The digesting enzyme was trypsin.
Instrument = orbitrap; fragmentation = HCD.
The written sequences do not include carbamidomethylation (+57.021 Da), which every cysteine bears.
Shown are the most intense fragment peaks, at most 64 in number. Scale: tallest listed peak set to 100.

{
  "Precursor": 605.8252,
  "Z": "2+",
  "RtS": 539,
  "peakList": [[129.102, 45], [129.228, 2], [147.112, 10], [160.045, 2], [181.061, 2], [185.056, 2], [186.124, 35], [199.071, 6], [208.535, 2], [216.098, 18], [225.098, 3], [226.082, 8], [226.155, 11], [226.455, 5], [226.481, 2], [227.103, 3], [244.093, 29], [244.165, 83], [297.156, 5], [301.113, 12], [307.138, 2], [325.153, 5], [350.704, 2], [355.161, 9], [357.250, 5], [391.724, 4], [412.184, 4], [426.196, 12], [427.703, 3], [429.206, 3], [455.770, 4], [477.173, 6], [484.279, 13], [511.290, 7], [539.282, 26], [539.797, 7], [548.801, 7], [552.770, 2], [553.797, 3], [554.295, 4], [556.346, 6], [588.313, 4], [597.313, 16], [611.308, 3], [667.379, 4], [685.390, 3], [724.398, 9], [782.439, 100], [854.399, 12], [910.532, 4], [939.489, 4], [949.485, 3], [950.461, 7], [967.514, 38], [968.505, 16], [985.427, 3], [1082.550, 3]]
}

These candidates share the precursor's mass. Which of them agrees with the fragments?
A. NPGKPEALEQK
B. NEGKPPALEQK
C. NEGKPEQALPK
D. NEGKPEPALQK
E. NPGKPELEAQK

C, i.e. NEGKPEQALPK. Per candidate, the matched b and y ions number 2 for A, 11 for B, 16 for C, 12 for D and 2 for E.

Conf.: confident, 99%
Peaks accounted for:
* 782.439 = y7
* 244.165 = y2
* 129.102 = y1-H2O
* 186.124 = int(GK)
* 244.093 = b2
* 539.282 = int(PEQAL)
* 216.098 = a2
* 597.313 = precursor-NH3²⁺
* 484.279 = y9²⁺
* 301.113 = b3
* 426.196 = int(PEQA)
* 854.399 = b8
* 226.155 = y2-H2O
* 147.112 = y1
* 355.161 = int(PEQ)
* 226.082 = b2-H2O
* 539.797 = y10-H2O²⁺
* 950.461 = b9-NH3
* 548.801 = y10²⁺
* 556.346 = y5
* 357.250 = y3
* 667.379 = y6-H2O
* 391.724 = y7²⁺
* 412.184 = b4-NH3
* 455.770 = y8²⁺
* 910.532 = y8
* 429.206 = b4
* 427.703 = b8²⁺
* 227.103 = int(PE)
* 685.390 = y6